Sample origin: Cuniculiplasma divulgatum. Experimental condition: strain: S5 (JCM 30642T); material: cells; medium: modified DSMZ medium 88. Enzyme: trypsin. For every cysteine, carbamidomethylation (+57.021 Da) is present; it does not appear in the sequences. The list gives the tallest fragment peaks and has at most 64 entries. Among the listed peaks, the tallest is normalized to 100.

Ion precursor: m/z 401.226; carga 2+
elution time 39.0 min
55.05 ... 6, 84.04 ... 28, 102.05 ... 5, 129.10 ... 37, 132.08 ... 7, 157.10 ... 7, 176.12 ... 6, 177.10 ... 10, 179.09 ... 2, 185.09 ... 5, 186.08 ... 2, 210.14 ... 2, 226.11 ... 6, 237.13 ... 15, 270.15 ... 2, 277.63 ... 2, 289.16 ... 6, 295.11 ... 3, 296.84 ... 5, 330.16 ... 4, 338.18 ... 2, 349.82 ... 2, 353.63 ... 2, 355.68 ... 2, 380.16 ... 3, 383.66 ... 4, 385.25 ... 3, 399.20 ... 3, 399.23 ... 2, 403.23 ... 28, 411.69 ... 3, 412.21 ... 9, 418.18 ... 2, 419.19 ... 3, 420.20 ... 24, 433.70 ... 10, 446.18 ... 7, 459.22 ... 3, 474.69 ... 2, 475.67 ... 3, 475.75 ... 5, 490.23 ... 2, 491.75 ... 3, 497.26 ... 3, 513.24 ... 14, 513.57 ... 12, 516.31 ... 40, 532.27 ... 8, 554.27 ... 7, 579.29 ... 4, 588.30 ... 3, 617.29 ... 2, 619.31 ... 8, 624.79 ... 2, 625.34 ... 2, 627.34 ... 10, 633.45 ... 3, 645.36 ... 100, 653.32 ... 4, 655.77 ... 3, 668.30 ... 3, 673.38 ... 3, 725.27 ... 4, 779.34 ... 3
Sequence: GVELVER
Estimated probability: 80%
Alternatives: another sequence or form, 20%
Observed mass: 800.437 Da
Peaks accounted for:
157.10: b2
399.23: b4
403.23: y3
516.31: y4
627.34: b6
645.36: y5